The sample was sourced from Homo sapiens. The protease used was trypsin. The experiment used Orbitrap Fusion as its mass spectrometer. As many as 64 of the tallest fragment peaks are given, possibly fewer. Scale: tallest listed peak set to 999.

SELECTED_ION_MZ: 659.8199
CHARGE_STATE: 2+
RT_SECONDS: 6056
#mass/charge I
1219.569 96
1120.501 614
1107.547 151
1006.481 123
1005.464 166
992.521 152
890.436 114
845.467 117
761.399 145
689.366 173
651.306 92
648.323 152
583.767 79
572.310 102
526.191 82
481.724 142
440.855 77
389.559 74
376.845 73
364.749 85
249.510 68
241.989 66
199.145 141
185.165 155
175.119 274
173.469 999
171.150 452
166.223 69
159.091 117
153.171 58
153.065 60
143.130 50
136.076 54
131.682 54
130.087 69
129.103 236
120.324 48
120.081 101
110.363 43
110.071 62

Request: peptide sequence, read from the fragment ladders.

For precursor m/z 659.8199 and charge 2+: neutral mass 1317.625 Da.

y ions read from the C-terminal end; the starting point is water plus a proton (19.018):
y1 175.119: +156.101 = R
y 648.323: +473.204 = a gap, left open
y 761.399: +113.076 = L/I
y 890.436: +129.037 = E
y 1005.464: +115.028 = D
y 1120.501: +115.037 = D
y 1219.569: +99.068 = V
Last y ion to MH+: 99.06 = V

Combined: VVDDEL(473.204 Da)R. These steps give only the mass of each gap. L = Leu or Ile.

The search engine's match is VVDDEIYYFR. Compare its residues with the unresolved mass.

473.204 = YYF (calculated 473.195)
Whole peptide: calculated 1317.624 Da, measured 1317.625.

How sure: very strong, 99%
Labelled peaks: {"1120.50": "y8", "171.15": "a2", "175.12": "y1", "1005.46": "y7", "648.32": "y4", "761.40": "y5", "199.15": "b2", "890.44": "y6", "120.08": "immonium F", "1219.57": "y9", "651.31": "precursor-NH3 2+", "136.08": "immonium Y"}